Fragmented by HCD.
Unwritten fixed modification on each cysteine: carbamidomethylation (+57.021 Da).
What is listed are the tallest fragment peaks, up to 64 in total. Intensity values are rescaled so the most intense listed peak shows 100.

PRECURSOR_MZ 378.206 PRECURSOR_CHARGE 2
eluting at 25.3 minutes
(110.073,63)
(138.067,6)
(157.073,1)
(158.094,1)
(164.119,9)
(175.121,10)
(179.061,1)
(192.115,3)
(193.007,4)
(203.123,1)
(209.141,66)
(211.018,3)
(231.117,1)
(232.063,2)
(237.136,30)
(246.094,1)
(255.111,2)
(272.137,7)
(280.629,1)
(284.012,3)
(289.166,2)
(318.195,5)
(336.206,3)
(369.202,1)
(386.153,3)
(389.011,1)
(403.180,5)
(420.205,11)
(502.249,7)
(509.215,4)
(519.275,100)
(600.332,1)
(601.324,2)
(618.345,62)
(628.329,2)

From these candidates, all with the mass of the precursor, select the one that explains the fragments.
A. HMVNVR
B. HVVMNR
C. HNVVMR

Chosen: B (HVVMNR).

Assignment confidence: 0.99
Marked peaks: 519.275: y4, 209.141: a2, 110.073: immonium H, 618.345: y5, 237.136: b2, 420.205: y3, 175.121: y1, 272.137: y2-NH3, 502.249: y4-NH3, 318.195: b3-H2O, 403.180: y3-NH3, 336.206: b3, 601.324: y5-NH3, 289.166: y2, 369.202: parent-H2O++, 203.123: int. VM-CO, 158.094: y1-NH3, 246.094: int. MN, 231.117: int. VM